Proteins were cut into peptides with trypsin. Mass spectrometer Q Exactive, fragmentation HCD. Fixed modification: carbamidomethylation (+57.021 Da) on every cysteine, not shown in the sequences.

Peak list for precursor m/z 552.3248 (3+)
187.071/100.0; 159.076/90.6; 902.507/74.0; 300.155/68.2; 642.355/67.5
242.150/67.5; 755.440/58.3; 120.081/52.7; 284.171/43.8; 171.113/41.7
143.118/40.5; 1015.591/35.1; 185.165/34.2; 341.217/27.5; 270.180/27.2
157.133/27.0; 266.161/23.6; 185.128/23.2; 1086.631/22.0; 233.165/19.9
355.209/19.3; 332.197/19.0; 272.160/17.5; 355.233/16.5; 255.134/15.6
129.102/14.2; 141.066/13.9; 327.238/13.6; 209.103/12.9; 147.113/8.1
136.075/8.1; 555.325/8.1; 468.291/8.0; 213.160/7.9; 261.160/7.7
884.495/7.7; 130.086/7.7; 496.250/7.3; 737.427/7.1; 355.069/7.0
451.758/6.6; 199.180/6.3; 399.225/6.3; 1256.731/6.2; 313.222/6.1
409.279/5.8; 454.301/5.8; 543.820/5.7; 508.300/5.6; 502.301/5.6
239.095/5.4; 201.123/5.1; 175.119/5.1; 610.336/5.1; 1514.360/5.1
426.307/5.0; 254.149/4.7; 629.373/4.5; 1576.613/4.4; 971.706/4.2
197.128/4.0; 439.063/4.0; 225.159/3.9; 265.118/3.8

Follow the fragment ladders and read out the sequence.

The precursor has m/z 552.3248 and charge 3+, which gives a neutral mass of 1653.953 Da.

Stepping through the y ions from the C-terminus, beginning from water plus a proton (19.018):
y1 147.113: +128.095 = K
y2 284.171: +137.058 = H
y3 355.209: +71.038 = A
y4 468.291: +113.082 = L/I
y5 555.325: +87.034 = S
y6 642.355: +87.030 = S
y7 755.440: +113.085 = L/I
y8 902.507: +147.067 = F
y9 1015.591: +113.084 = L/I
y10 1086.631: +71.040 = A
y12 1256.731: +170.100 = a mass that would fit A + V, or G + L/I
Mass difference, last y ion to MH+: 398.23 = a stretch of undetermined residues

b series, reading in from the N-terminus, initial value a proton (1.007):
b ion 187.071: +186.064 = a mass that would fit W, or A + D, or E + G
b ion 300.155: +113.084 = L/I
b ion 399.225: +99.070 = V

Partial sequence: <gap 186.064>LV<gap 170.100>ALFLSSLAHK. L = Leu or Ile.

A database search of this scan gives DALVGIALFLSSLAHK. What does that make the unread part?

- DA: calculated 186.064, observed 186.064
- GI: calculated 170.106, observed 170.100
Calculated mass 1653.945 Da; observed 1653.953 Da.

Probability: 0.99
Peak assignments:
- imm(F), 120.081
- y1-H2O, 129.102
- y1-NH3, 130.086
- int. GI-CO, 143.118
- y1, 147.113
- int. AL-CO, 157.133
- a2, 159.076
- int. GI, 171.113
- int. AL, 185.128
- int. LV-CO, 185.165
- b2, 187.071
- int. LS, 201.123
- int. AH, 209.103
- int. LV, 213.160
- int. LF-CO, 233.165
- int. GIA, 242.150
- int. LF, 261.160
- y2-H2O, 266.161
- int. LVG, 270.180
- a3, 272.160
- y2, 284.171
- b3, 300.155
- int. ALF, 332.197
- int. ALVG, 341.217
- y3, 355.209
- int. GIAL, 355.233
- b4, 399.225
- y8 2+, 451.758
- y4, 468.291
- y9 2+, 508.300
- y10 2+, 543.820
- y5, 555.325
- y6, 642.355
- y7-H2O, 737.427
- y7, 755.440
- y8-H2O, 884.495
- y8, 902.507
- y9, 1015.591
- y10, 1086.631
- y12, 1256.731